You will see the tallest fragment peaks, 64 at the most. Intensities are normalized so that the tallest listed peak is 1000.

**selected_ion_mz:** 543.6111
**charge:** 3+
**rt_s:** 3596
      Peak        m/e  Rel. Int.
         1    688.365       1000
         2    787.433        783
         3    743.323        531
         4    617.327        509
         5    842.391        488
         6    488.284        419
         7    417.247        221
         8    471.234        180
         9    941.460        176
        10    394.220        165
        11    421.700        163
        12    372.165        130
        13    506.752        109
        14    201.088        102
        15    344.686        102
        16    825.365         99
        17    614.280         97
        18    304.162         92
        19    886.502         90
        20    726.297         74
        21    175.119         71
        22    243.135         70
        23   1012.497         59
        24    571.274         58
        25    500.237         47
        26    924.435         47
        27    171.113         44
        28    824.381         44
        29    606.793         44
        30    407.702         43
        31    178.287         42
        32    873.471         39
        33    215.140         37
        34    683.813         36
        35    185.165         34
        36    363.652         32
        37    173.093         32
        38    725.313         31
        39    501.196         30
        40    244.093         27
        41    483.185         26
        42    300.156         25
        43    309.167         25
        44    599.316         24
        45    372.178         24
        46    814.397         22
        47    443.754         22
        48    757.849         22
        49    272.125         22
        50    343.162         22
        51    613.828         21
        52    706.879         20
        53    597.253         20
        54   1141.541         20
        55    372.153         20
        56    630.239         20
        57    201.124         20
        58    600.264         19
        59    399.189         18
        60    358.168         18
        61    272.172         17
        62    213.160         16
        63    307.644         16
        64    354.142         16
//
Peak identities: 175.119 y1 +R, 304.162 y2 +E, 417.247 y3 +I, 488.284 y4 +A, 617.327 y5 +E, 309.167 y5^2, 688.365 y6 +A, 344.686 y6^2, 787.433 y7 +V, 394.220 y7^2, 886.502 y8 +V, 443.754 y8^2, 243.135 b2 +LE, 372.178 b3 +E, 500.237 b4 +Q, 614.280 b5 +N, 743.323 b6 +E, 842.391 b7 +V, 941.460 b8 +V, 1012.497 b9 +A, 1141.541 b10 +E, 599.316 y5-H2O, 597.253 b5-NH3, 725.313 b6-H2O, 726.297 b6-NH3, 824.381 b7-H2O, 825.365 b7-NH3, 924.435 b8-NH3, 215.140 a2, 814.397 a7, 171.113 internal VA, 173.093 internal AE-CO, 201.088 internal AE, 244.093 internal NE, 272.125 internal AEA, 300.156 internal VAE, 343.162 internal NEV, 354.142 internal EQN-H2O, 372.153 internal EQN, 501.196 internal EEQN
Call: LEEQNEVVAEAIER (confident)
PTMs: none | Chemical formula: C68H113N19O27 | Calculated monoisotopic mass: 1627.8053 Da | Precursor mass error: +3.8 ppm | From protein: Chromosome partition protein MukB (mukB, Q8XDG0) | Position in protein: 364-377 | Observed mass: 1627.811 Da | Order taken from the database: L1-E2

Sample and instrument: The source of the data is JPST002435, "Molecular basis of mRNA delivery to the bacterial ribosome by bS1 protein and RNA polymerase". The sample under study is from Escherichia coli. Recorded for this sample: fraction: peptide SEC fraction 10. Proteins were proteolysed with trypsin. Data were collected with HCD fragmentation on Orbitrap Fusion Lumos.